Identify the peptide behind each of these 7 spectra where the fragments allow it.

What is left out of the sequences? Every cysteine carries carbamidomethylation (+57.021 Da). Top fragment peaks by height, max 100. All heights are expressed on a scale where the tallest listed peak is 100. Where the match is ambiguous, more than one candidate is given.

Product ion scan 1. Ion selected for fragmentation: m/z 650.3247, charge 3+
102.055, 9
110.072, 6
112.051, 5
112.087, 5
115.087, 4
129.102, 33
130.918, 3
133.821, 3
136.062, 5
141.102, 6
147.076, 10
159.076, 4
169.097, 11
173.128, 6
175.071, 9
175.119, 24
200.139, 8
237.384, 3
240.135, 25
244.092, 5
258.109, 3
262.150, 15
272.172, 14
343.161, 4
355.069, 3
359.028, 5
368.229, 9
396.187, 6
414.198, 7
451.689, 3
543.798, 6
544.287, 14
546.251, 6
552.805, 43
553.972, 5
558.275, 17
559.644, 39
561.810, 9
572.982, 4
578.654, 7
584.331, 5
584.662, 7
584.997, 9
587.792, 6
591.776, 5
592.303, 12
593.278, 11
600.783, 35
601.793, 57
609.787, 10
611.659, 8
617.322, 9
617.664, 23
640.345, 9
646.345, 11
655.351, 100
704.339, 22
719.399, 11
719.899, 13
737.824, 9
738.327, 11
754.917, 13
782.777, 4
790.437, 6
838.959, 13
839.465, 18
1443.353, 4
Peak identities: nothing assigned
Likeliest peptide: unassigned

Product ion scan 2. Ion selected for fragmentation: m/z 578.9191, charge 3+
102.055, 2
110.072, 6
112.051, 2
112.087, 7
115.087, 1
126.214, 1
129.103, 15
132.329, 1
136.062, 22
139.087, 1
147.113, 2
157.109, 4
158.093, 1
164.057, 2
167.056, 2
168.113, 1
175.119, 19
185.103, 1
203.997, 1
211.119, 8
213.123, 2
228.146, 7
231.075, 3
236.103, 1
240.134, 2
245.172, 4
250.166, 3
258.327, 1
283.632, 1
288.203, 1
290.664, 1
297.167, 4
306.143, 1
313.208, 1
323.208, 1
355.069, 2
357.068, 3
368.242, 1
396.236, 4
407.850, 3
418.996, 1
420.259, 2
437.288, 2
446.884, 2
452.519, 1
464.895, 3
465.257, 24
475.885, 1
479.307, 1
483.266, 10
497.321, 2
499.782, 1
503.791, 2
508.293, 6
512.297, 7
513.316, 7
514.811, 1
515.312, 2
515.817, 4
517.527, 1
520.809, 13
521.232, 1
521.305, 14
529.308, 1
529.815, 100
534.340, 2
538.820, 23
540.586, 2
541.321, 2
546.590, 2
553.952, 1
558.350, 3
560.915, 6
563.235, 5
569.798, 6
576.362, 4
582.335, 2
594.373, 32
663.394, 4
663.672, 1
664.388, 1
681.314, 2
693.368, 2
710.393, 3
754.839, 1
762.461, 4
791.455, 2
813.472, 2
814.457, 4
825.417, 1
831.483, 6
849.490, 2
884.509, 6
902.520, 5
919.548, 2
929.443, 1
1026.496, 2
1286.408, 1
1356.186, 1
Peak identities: nothing assigned
Likeliest peptide: none found

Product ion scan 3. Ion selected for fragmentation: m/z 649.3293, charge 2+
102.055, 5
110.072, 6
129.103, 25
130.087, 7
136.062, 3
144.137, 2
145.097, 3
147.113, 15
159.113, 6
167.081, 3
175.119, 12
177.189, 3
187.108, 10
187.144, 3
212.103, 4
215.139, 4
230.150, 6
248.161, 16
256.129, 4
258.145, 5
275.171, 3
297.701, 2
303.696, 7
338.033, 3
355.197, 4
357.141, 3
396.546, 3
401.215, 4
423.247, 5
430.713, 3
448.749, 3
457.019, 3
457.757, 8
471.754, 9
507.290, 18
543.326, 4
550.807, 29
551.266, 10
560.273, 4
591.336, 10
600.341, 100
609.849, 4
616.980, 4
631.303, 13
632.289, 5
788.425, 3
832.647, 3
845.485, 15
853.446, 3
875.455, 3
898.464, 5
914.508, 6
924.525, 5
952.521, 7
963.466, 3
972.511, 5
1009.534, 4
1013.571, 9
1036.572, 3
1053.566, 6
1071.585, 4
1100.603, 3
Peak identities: nothing assigned
Likeliest peptide: unknown

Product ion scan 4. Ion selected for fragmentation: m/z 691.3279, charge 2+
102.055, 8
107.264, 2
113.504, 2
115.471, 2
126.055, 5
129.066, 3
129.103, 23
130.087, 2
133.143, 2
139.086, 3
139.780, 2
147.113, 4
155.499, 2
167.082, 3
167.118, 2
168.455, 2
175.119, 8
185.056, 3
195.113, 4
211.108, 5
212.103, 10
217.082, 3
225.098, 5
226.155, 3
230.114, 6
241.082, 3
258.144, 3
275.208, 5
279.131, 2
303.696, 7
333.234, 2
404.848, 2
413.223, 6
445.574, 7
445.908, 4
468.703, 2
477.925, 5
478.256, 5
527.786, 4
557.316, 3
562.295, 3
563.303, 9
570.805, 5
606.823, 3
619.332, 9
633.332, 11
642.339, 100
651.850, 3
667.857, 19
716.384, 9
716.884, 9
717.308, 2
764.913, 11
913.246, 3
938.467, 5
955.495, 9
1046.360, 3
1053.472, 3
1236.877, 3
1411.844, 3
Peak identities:
102.055  immonium E
175.119  y1
212.103  b3-H2O
217.082  internal-SE
230.114  b3
258.144  internal-SAV
478.256  y8-H3PO4(2+)
527.786  y9-H3PO4(2+)
557.316  y4
563.303  y10-H3PO4(2+)
606.823  y11-H3PO4(2+)
642.339  precursor-H3PO4(2+)
955.495  y8-H3PO4
1053.472  y8
Likeliest peptide: ASAVSELS(+79.97)PRER, probability 0.90 / ASAVS(+79.97)ELSPRER, probability 0.10

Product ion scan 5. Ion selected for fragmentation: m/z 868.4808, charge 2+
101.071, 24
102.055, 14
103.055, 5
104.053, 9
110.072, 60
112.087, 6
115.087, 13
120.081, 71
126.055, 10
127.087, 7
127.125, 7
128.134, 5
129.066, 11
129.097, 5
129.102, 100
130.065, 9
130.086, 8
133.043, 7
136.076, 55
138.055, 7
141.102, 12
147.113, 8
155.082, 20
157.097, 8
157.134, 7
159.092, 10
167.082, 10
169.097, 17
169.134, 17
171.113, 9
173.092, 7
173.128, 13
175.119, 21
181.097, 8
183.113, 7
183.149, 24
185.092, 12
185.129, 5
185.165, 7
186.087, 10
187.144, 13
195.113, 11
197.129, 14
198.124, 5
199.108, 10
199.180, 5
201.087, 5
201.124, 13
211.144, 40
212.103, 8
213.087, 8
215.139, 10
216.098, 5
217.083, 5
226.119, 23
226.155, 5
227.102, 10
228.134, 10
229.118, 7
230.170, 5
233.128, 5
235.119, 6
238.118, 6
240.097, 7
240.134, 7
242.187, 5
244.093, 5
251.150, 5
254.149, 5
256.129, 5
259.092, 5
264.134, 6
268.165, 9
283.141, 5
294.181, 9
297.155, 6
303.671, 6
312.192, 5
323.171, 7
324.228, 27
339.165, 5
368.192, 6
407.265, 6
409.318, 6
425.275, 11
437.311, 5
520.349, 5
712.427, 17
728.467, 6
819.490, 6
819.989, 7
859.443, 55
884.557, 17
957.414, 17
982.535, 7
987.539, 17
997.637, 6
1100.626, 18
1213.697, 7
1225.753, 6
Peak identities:
112.087  immonium R-NH3
120.081  immonium F
175.119  y1
187.144  a2
197.129  b2-H2O
215.139  b2
294.181  b3-H2O
312.192  b3
324.228  internal-PLI
407.265  b4-H2O
425.275  b4
437.311  internal-PLIL
520.349  b5-H2O
712.427  y13-H3PO4(2+)
819.490  precursor-H3PO4(2+)
819.989  precursor-H3PO4(2+) 13C
957.414  y8
987.539  y9-H3PO4
1100.626  y10-H3PO4
1213.697  y11-H3PO4
Likeliest peptide: LTPLILKPFGNS(+79.97)ISR, probability 0.50 / LTPLILKPFGNSIS(+79.97)R, probability 0.50

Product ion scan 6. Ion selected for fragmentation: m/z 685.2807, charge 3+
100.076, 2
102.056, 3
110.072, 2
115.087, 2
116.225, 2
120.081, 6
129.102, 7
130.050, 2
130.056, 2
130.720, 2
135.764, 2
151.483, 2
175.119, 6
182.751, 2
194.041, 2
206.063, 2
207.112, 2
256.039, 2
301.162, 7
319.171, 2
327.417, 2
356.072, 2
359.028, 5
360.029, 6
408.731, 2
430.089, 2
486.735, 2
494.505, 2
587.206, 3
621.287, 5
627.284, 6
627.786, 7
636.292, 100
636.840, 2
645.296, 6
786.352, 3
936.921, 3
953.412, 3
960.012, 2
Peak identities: nothing assigned
Likeliest peptide: no confident match

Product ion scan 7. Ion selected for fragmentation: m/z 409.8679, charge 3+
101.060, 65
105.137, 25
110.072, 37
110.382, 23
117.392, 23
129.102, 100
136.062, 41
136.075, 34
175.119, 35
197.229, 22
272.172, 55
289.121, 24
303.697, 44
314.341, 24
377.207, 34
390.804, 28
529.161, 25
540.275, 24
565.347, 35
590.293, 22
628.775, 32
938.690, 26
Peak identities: nothing assigned
Likeliest peptide: unknown

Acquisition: Derived from Homo sapiens. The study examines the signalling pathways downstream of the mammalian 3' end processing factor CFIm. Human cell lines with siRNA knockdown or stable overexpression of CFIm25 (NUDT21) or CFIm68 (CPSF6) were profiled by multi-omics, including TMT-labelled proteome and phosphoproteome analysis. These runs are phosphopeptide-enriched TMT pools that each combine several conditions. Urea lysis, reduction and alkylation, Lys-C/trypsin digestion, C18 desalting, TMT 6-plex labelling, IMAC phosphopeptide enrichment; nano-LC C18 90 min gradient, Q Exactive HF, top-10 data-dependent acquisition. Recorded on Q Exactive HF.